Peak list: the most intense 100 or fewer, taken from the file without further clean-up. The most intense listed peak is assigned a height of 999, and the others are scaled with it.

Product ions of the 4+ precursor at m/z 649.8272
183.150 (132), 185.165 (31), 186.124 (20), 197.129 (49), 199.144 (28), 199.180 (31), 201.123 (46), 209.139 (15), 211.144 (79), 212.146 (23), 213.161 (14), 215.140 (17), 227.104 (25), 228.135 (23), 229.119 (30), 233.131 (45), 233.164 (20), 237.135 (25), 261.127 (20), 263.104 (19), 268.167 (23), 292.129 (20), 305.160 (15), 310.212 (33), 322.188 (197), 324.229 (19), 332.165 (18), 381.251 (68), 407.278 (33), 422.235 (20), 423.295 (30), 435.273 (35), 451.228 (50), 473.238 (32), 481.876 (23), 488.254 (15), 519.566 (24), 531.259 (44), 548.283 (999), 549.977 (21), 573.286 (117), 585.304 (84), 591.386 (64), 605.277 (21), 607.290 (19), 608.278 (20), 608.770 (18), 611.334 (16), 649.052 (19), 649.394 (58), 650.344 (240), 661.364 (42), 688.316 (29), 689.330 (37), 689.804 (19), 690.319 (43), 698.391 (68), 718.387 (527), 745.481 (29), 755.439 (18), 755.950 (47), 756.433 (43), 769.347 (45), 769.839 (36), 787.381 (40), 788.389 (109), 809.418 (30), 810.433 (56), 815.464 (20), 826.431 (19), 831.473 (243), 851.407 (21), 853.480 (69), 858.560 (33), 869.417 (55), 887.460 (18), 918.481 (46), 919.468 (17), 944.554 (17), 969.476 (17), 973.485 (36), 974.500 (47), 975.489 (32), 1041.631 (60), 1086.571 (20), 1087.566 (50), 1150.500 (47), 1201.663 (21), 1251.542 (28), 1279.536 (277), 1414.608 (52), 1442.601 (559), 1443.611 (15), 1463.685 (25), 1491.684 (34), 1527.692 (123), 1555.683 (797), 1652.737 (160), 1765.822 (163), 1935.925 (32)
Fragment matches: 183.150 internal LP-28; 197.129 b2-64; 201.123 internal SL; 211.144 internal LP; 212.146 internal LP+i; 227.104 internal PE; 228.135 internal LN; 233.131 a2; 261.127 b2; 268.167 b3-64; 305.160 y2-17; 322.188 y2; 324.229 internal LPI; 332.165 b3; 381.251 internal PILG; 451.228 y3; 531.259 y4-17; 548.283 y4; 591.386 internal PILGLP; 661.364 y5; 718.387 y6; 769.347 b13-18^2; 769.839 b13-17^2; 831.473 y7; 944.554 y8; 1150.500 b10; 1251.542 a11; 1279.536 b11; 1414.608 a12; 1442.601 b12; 1443.611 b12+i; 1491.684 b13-64; 1527.692 a13; 1555.683 b13; 1652.737 b14; 1765.822 b15; 1935.925 b17
Candidate: M[+15.9949]IADDHSLNHEYLPILGLPEFR, 0.99
Modified residues: oxidation on M1; Chemical formula: C117H178N30O35S; Theoretical neutral mass: 2595.2792 Da; Error: +0.2 ppm; Share of listed intensity explained: 69%; Bond coverage: 13 of 21; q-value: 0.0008; Source protein: Aspartate aminotransferase (got1, Q7ZUW8)

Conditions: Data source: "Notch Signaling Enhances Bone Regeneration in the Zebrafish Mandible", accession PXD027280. The sample analysed here came from Danio rerio. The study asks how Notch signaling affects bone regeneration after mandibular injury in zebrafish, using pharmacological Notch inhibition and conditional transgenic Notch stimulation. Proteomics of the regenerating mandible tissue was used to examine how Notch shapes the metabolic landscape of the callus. Recorded for this sample: material: regenerating mandible tissue. enzyme=trypsin. The spectra were recorded on Q Exactive HF. These are deconvoluted peaks, so an ion of higher charge, the precursor included, can appear at its 1+ m/z.